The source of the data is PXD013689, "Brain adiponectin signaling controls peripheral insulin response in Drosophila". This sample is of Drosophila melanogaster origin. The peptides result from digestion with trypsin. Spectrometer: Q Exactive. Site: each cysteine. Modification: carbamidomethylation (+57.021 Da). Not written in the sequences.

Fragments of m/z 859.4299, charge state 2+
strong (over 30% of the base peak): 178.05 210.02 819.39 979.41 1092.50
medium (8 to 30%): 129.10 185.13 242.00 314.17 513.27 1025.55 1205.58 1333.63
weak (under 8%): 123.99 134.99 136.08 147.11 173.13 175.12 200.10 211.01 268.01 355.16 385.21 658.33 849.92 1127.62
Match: LAEAQLLCPTESTER
Certainty: 90%
Alternatives: n/a
Precursor error: +5.8 ppm
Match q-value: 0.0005
Measured neutral mass: 1716.845 Da
Order taken from the database: L1-A2, P9-E14
Identified fragments:
175.12,y1
185.13,b2
200.10,int(AQ)
314.17,b3
385.21,b4
513.27,b5
658.33,y11-H2O^2
819.39,y7
979.41,y8
1092.50,y9
1205.58,y10
1333.63,y11